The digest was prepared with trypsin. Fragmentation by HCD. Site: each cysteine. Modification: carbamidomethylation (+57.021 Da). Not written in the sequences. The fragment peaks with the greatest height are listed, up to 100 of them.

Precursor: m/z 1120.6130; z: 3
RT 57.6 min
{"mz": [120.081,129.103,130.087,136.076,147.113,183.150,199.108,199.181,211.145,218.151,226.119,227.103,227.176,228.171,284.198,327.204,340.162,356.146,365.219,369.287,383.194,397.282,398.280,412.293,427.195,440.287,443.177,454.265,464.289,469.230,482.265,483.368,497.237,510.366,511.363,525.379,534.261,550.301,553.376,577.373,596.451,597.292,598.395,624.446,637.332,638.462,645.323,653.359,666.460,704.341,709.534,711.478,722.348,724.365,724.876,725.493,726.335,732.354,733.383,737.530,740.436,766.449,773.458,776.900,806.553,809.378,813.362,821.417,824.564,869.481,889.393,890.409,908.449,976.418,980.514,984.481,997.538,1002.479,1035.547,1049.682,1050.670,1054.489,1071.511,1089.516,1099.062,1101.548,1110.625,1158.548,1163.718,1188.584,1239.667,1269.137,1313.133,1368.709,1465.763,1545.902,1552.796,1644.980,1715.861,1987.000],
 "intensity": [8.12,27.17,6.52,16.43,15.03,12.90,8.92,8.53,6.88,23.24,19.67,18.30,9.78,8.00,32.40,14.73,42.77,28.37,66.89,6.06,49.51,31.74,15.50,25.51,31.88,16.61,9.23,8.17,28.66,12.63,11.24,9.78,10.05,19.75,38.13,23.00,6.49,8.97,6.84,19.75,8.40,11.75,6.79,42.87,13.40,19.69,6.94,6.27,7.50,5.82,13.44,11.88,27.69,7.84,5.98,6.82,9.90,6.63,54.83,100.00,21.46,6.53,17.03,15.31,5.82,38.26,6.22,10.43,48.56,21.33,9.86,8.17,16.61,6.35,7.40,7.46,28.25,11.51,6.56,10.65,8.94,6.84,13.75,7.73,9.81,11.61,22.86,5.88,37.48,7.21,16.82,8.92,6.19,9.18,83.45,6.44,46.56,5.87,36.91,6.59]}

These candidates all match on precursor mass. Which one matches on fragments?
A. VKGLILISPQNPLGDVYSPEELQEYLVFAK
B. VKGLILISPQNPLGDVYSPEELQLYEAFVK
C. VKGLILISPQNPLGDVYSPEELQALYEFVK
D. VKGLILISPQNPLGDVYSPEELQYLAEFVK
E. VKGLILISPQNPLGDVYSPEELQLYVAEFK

Candidate A.

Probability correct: 99%
Peaks accounted for: immonium F at 120.08; y1-H2O+ at 129.10; y1-NH3+ at 130.09; immonium Y at 136.08; y1+ at 147.11; int. PE-CO at 199.11; int. LI-CO at 199.18; b2-NH3+ at 211.15; y2+ at 218.15; int. PQ at 226.12; int. PE at 227.10; int. LI at 227.18; b2+ at 228.17; int. GLI at 284.20; int. PQN at 340.16; int. PEE at 356.15; y3+ at 365.22; int. PLGD at 383.19; int. GLIL at 397.28; b4+ at 398.28; int. KGLI at 412.29; int. SPQN at 427.20; int. SPEE at 443.18; y4+ at 464.29; int. PEEL at 469.23; int. PLGDV at 482.27; a5+ at 483.37; b5+ at 511.36; int. LQEY at 534.26; int. PQNPL at 550.30; y5+ at 577.37; a6+ at 596.45; int. PEELQ at 597.29; b6+ at 624.45; int. PLGDVY at 645.32; a7+ at 709.53; y12-NH3++ at 724.88; int. PEELQE at 726.34; y12++ at 733.38; b7+ at 737.53; y6+ at 740.44; b15++ at 773.46; y13++ at 776.90; b8-H2O+ at 806.55; b8+ at 824.56; y7+ at 869.48; y8-NH3+ at 980.51; y8+ at 997.54; b10+ at 1049.68; y19++ at 1099.06; y9+ at 1110.63; b11+ at 1163.72; y10+ at 1239.67; y11+ at 1368.71; y12+ at 1465.76; b15+ at 1545.90; y13+ at 1552.80; b16+ at 1644.98; y14+ at 1715.86